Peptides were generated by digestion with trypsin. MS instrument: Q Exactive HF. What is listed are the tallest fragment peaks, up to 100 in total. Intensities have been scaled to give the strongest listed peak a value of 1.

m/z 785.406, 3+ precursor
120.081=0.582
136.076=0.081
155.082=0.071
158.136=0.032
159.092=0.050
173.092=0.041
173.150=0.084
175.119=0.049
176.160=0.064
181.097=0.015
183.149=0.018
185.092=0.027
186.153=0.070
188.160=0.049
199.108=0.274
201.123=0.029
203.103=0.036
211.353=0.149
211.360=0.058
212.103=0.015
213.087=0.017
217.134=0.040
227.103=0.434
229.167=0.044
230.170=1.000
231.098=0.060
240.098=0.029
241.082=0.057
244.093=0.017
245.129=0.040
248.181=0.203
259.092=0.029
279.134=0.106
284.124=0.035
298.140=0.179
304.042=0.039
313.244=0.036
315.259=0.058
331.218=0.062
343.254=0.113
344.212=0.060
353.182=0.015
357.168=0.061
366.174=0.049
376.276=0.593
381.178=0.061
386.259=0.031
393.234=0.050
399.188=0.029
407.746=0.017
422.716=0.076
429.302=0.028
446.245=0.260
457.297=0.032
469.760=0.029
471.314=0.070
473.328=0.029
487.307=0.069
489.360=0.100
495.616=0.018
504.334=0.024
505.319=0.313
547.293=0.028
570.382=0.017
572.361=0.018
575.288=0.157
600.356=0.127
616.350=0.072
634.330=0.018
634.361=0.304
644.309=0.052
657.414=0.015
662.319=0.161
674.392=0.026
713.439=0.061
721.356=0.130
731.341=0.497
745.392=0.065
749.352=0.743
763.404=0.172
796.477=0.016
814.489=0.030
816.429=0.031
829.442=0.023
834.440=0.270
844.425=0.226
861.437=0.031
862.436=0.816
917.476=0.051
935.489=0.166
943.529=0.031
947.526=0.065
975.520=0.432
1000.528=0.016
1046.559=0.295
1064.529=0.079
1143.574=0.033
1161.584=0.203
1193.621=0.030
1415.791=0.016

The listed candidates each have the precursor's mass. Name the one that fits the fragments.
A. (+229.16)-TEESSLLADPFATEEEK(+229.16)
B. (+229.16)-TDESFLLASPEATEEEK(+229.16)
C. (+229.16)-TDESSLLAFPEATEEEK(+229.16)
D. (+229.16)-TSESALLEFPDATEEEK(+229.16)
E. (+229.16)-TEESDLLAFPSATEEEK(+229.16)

Final answer: C, (+229.16)-TDESSLLAFPEATEEEK(+229.16).

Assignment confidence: probable, 90%
Alternatives: (+229.16)-TDESSLLAFPETAEEEK(+229.16) (outside chance, 10%)
Fragment matches, assuming the first: 120.081 = immonium F | 155.082 = internal AT-18 | 173.092 = internal AT | 199.108 = internal PE-28 | 201.123 = internal SL | 203.103 = internal TE-28 | 213.087 = internal TE-18 | 217.134 = internal FP-28 | 227.103 = internal PE | 230.170 = tag ion | 231.098 = internal TE | 241.082 = internal EE-18 | 245.129 = internal FP | 259.092 = internal EE | 298.140 = internal PEA | 331.218 = b1 | 376.276 = y1 | 399.188 = internal PEAT | 446.245 = b2 | 487.307 = y2-18 | 505.319 = y2 | 547.293 = a3 | 575.288 = b3 | 616.350 = y3-18 | 634.361 = y3 | 644.309 = b4-18 | 662.319 = b4 | 721.356 = a5 | 731.341 = b5-18 | 745.392 = y4-18 | 749.352 = b5 | 763.404 = y4 | 834.440 = a6 | 844.425 = b6-18 | 862.436 = b6 | 917.476 = y6-18 | 935.489 = y6 | 947.526 = a7 | 975.520 = b7 | 1046.559 = b8 | 1064.529 = y7 | 1143.574 = y8-18 | 1161.584 = y8 | 1193.621 = b9